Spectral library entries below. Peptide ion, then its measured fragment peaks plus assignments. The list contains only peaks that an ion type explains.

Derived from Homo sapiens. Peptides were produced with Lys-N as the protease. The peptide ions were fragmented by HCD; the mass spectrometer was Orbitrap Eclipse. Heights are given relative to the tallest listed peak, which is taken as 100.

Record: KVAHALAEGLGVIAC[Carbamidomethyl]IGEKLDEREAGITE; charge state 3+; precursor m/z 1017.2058
[209.103,26] (internal AH); [280.139,25] (internal AHA); [436.270,39] (b(4)); [507.301,36] (b(5)); [524.302,45] (b(11)^2); [573.838,72] (b(12)^2)
[620.386,55] (b(6)); [630.371,25] (b(13)^2); [630.870,26] (b(13)^2 isotope); [665.891,28] (b(14)^2); [666.397,45] (b(14)^2 isotope); [691.422,23] (b(7))
[820.463,44] (b(8)); [860.421,33] (y(15)^2); [904.440,78] (y(8)); [952.481,31] (y(17)^2); [990.571,36] (b(10)); [1011.204,33] (p-H2O^3)
[1019.465,37] (y(9)); [1020.468,38] (y(9) isotope); [1073.597,35] (b(21)^2); [1115.568,33] (y(21)^2); [1132.545,47] (y(10)); [1146.660,47] (b(12))
[1180.094,32] (y(22)^2); [1215.624,75] (y(23)^2); [1263.631,33] (y(24)-NH3^2); [1272.136,38] (y(24)^2); [1307.680,70] (y(25)^2); [1446.704,100] (y(13))
[1790.888,44] (y(16))
Assignment confidence: 99%